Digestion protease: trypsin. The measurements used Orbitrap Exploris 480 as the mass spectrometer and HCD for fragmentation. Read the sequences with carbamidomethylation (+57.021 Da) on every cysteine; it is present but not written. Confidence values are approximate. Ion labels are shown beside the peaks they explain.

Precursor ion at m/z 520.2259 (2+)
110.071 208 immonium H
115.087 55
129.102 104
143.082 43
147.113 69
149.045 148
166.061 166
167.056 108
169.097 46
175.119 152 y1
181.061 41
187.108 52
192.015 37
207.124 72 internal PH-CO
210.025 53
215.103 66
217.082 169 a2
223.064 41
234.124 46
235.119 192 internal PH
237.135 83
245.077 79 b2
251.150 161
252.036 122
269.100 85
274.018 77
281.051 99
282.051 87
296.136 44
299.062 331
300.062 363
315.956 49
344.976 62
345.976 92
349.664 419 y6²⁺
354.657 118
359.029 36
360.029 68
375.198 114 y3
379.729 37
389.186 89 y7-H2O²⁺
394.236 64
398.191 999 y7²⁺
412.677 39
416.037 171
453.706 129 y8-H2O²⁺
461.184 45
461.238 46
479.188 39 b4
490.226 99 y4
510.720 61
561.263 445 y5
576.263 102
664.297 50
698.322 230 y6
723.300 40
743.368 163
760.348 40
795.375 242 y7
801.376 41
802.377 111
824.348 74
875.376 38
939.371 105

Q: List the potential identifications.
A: DEPHADAER
Certainty: 99%
Probably mixed in: VDTM(ox)DGAADK, charge 2, m/z 519.72; its peaks: y1 147.113, b2 215.103, y5 461.238, y6 576.263, y7 723.300, y8 824.348, y9 939.371